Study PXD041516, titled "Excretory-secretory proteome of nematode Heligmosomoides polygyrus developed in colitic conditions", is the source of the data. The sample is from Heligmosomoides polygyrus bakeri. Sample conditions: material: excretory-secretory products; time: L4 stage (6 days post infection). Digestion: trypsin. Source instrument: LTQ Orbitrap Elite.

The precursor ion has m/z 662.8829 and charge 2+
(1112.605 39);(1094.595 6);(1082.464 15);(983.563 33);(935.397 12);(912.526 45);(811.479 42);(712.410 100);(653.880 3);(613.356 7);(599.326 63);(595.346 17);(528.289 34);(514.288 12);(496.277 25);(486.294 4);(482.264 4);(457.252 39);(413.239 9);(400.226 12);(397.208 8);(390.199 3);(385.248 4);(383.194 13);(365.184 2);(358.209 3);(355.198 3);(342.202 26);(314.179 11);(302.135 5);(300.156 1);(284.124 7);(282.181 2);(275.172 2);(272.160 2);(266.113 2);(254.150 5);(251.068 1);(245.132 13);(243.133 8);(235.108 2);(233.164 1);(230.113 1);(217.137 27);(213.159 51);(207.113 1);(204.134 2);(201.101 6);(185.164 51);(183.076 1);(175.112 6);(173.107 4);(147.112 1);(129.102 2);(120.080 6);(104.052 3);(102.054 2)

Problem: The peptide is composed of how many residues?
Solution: The peptide has 14 residues.

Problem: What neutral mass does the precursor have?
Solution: Subtract 1.00728 from the m/z and multiply the result by 2: 1323.751 Da.

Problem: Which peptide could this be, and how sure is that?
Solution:
* VLEATVIAAGPGAR - 99%

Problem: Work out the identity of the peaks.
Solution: 400.226 y4; 457.252 y5; 528.289 y6; 599.326 y7; 712.410 y8; 811.479 y9; 912.526 y10; 983.563 y11; 1112.605 y12; 213.159 b2; 342.202 b3; 413.239 b4; 514.288 b5; 613.356 b6; 1094.595 y12-18; 496.277 b5-18; 595.346 b6-18; 185.164 a2; 486.294 a5; 653.880 prec-18^2; 243.133 int. LE; 254.150 int. ATV-18; 272.160 int. ATV; 284.124 int. EAT-18; 302.135 int. EAT; 102.054 Imm-E

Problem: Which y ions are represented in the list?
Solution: y4, y5, y6, y7, y8, y9, y10, y11 and y12.

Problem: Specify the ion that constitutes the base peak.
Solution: You are looking at y8 at m/z 712.410, which corresponds to the last 8 residues (IAAGPGAR), charge 1+.

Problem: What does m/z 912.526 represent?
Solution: The signal at m/z 912.526 corresponds to y10, namely the last 10 residues (TVIAAGPGAR), charge 1+.

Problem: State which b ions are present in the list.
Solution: b2, b3, b4, b5 and b6.